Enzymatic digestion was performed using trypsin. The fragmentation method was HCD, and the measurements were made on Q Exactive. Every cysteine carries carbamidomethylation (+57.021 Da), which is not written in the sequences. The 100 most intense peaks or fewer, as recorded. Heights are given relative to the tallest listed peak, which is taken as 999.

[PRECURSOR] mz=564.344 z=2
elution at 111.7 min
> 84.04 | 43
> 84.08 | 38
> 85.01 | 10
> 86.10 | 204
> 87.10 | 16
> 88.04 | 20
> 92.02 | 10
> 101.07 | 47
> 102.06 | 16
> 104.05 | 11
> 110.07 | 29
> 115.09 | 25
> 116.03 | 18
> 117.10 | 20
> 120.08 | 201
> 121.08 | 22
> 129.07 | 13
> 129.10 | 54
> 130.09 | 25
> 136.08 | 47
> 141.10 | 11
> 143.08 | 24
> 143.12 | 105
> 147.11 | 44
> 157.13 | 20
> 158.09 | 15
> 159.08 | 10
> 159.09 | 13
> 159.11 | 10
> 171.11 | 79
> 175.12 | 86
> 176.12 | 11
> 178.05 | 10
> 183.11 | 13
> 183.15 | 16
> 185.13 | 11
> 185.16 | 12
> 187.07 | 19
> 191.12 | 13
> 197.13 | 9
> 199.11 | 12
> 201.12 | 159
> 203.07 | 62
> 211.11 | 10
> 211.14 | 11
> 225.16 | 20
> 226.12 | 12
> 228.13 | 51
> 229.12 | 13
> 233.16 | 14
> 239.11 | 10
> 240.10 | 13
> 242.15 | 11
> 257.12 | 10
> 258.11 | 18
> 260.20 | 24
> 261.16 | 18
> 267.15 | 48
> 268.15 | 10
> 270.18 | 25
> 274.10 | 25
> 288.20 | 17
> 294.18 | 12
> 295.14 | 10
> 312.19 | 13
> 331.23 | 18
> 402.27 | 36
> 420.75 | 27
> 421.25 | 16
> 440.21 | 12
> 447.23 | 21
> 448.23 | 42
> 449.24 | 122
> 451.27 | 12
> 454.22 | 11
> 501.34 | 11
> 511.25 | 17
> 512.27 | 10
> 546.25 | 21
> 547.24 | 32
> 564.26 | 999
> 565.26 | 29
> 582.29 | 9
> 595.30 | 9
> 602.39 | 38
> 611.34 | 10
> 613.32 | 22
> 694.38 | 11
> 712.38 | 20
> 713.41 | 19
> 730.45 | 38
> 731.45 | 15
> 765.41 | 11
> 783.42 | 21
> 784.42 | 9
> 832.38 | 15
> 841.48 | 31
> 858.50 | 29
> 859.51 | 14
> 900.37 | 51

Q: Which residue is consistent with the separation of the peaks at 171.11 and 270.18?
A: The spacing comes out at 99.07. That corresponds to valine (V), residue mass 99.07.

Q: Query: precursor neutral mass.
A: M = (m/z − 1.00728) × 2 = 1126.673 Da.

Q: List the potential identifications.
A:
  GLVQQTVAAIK (0.99)

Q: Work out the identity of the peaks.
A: 84.04 = Imm-Q-NH3 | 84.08 = Imm-K-NH3 | 86.10 = Imm-L/I | 87.10 = Imm-L/I iso1 | 101.07 = Imm-Q | 129.10 = y1-H2O | 130.09 = y1-NH3 | 143.12 = a2 | 147.11 = y1 | 171.11 = b2 | 242.15 = int. VAA | 260.20 = y2 | 270.18 = b3 | 331.23 = y3 | 402.27 = y4 | 420.75 = y8-H2O^2 | 421.25 = y8-H2O^2 iso1 | 501.34 = y5 | 602.39 = y6 | 730.45 = y7 | 731.45 = y7 iso1 | 841.48 = y8-NH3 | 858.50 = y8 | 859.51 = y8 iso1

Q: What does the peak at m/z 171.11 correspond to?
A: m/z 171.11 = b2; the first 2 residues (GL), charge 1+.

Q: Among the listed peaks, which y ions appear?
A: y1, y2, y3, y4, y5, y6, y7 and y8.

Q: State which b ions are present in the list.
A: b2 and b3.